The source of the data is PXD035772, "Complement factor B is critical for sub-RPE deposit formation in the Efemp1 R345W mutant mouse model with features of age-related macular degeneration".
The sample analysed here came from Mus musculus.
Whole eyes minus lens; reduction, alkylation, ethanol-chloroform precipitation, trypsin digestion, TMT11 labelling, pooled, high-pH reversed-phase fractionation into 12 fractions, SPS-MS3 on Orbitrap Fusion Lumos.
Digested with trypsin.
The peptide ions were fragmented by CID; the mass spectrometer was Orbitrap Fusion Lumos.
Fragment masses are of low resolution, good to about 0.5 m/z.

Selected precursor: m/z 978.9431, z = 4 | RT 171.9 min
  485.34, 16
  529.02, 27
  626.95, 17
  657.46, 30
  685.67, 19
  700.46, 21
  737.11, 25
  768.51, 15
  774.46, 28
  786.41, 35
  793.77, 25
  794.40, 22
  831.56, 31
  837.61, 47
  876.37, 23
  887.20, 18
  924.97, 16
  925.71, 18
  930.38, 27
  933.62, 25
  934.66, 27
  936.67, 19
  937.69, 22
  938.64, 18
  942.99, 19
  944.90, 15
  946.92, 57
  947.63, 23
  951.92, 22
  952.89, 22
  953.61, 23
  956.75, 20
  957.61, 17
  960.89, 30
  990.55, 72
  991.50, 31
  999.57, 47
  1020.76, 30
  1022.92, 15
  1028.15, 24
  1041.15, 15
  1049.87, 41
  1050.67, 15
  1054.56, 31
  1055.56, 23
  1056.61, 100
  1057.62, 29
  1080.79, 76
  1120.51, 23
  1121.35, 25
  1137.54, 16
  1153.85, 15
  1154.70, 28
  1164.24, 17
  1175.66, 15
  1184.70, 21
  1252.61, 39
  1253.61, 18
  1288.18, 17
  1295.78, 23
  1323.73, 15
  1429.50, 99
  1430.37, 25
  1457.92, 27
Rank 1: (+229.16)-GSQGSQGPAGPP(+15.99)GP(+15.99)P(+15.99)GPP(+15.99)GPP(+15.99)GVSGGGYDFGFEGDFYR
Match probability: 0.10
Other contenders: (+229.16)-GSQGSQGPAGPP(+15.99)GPP(+15.99)GP(+15.99)P(+15.99)GPP(+15.99)GVSGGGYDFGFEGDFYR, 0.10; (+229.16)-GSQGSQGPAGPP(+15.99)GPP(+15.99)GPP(+15.99)GP(+15.99)P(+15.99)GVSGGGYDFGFEGDFYR, 0.05; (+229.16)-GSQGSQGPAGP(+15.99)P(+15.99)GPP(+15.99)GPP(+15.99)GPP(+15.99)GVSGGGYDFGFEGDFYR, 0.05; none of these, 0.70
Observed mass: 3911.743 Da
Assignments (best match):
- y3, 485.34
- y5, 657.46
- y6, 786.41
- y7, 933.62
- y8, 990.55
- y9, 1137.54
- y10, 1252.61
- y10++, 626.95
- y12++, 737.11
- y15++, 837.61
- y16++, 887.20
- y19++, 1020.76
- y28++, 1429.50
- y29++, 1457.92
- b6, 774.46
- b7, 831.56
- b9, 999.57
- b10, 1056.61
- b13, 1323.73
- b19++, 937.69
- b24++, 1164.24
- y9-NH3 or b23++, 1120.51
- y25++ or a13, 1295.78
- y8 iso1, 991.50
- b10 iso1, 1057.62
- y10 iso1, 1253.61